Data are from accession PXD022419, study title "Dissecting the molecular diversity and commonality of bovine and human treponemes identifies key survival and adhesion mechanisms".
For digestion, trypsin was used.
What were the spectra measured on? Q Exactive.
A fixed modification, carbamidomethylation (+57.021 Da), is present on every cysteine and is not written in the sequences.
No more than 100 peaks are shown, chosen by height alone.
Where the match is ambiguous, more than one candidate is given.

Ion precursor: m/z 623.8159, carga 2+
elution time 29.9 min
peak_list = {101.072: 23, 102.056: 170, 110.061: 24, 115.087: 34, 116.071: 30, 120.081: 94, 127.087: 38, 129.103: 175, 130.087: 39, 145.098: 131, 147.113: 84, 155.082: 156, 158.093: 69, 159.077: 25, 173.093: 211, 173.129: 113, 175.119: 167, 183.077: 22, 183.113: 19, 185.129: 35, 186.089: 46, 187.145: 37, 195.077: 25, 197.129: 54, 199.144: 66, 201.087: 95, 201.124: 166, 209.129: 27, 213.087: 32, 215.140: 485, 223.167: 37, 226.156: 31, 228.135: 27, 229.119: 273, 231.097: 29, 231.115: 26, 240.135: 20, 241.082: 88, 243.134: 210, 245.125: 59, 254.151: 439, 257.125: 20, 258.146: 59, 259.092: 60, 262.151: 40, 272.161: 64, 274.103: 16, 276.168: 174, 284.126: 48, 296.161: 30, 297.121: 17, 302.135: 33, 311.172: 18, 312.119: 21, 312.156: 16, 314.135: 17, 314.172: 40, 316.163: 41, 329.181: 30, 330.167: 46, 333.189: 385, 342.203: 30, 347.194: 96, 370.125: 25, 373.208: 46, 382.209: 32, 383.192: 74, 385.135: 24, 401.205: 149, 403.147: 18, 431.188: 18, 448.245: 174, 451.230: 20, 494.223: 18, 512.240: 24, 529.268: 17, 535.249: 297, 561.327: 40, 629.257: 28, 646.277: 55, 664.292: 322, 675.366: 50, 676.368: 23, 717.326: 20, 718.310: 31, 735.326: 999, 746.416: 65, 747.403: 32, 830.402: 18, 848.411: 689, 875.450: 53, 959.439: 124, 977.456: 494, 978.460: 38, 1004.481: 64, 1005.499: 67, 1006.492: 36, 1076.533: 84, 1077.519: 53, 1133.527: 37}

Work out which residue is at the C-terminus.
That is lysine (K).

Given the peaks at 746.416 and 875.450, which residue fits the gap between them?
Taking the difference yields 129.034, in agreement with glutamate (E), residue mass 129.043.

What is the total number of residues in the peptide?
It has 11 residues.

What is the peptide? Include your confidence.
IEEEANLTAEK
Reliability: near certain

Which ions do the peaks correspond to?
147.113 = y1, 347.194 = y3, 448.245 = y4, 561.327 = y5, 675.366 = y6, 746.416 = y7, 875.450 = y8, 1004.481 = y9, 1133.527 = y10, 243.134 = b2, 129.103 = y1-H2O, 130.087 = y1-NH3, 258.146 = y2-H2O, 329.181 = y3-H2O, 330.167 = y3-NH3, 272.161 = y5-H2O++, 215.140 = a2, 102.056 = immonium E, 676.368 = y6 isotope
Likely co-fragmented peptide: ATVEIAESDASR, 2+, precursor 624.81. Ions: 173.093 = b2, 175.119 = y1, 262.151 = y2, 333.189 = y3, 401.205 = b4, 535.249 = y5, 664.292 = y6, 735.326 = y7, 848.411 = y8, 977.456 = y9, 1076.533 = y10